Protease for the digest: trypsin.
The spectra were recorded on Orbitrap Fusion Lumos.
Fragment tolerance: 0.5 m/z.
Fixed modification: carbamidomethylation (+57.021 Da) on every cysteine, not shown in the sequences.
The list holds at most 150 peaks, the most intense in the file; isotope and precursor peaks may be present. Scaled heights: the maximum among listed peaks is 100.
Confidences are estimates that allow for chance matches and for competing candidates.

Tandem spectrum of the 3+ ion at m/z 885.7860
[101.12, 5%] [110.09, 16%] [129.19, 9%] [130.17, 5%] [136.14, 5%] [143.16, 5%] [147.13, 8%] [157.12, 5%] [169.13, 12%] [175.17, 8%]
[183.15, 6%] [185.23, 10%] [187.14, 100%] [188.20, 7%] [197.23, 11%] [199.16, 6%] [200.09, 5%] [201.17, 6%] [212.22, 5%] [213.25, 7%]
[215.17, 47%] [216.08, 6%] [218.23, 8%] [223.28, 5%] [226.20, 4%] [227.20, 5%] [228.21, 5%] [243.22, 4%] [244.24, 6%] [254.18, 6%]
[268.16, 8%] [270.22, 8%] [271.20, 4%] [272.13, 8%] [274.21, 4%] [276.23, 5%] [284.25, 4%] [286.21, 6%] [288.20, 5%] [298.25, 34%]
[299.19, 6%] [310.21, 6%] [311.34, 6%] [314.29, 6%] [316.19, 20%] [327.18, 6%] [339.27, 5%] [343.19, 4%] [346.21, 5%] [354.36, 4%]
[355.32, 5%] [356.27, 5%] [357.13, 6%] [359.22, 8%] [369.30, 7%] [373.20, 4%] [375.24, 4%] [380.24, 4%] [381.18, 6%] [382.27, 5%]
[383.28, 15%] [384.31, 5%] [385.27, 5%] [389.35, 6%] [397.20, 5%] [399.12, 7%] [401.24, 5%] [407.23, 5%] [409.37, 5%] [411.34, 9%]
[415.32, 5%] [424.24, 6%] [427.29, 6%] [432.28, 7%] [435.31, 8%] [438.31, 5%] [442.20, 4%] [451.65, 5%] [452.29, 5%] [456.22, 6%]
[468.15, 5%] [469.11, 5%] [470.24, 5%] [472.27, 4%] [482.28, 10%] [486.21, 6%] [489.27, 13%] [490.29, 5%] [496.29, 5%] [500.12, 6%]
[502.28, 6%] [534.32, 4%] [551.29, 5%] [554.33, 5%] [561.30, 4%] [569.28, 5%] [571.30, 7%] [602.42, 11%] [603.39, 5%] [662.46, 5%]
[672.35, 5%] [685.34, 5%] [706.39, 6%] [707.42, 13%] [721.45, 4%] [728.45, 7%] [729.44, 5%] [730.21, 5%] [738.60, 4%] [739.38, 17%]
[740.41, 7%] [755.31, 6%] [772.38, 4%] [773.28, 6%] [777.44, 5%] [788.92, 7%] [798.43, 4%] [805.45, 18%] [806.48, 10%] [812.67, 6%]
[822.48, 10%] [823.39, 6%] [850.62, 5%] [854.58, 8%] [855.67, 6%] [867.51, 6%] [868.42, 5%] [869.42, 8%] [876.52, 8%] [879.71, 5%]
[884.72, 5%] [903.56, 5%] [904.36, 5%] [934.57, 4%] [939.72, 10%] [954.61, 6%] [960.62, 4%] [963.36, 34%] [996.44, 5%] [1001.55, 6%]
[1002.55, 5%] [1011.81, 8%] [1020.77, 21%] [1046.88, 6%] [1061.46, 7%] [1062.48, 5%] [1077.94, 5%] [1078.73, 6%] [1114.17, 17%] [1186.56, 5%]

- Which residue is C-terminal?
  Lysine, i.e. K.

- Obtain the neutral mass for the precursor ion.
  The m/z less the proton mass (1.00728), all multiplied by 3, is 2654.336 Da.

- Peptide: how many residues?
  It has 25 residues.

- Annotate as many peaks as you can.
  187.14 a2+; 215.17 b2+; 298.25 b3-H2O+; 1020.77 y19++; 316.19 b3+; 739.38 y7+; 1114.17 y21++; 110.09 immonium H; 489.27 y5+; 602.42 y6+; 197.23 b2-H2O+; 482.28 b5-H2O+; 411.34 b4-H2O+; 129.19 y1-H2O+; 147.13 y1+; 218.23 y2+; 740.41 y7+ 13C; 432.28 y4+; 490.29 y5+ 13C; 288.20 a3+; 603.39 y6+ 13C

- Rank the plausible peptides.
  TLTIADNGVGM[Oxidation]NRDDVIDHLGTIAK
P(correct): 0.99

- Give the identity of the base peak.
  Ion: a2+. m/z: 187.14. Corresponds to the first 2 residues (TL), charge 1+, minus CO.

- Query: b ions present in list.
  b2 and b3.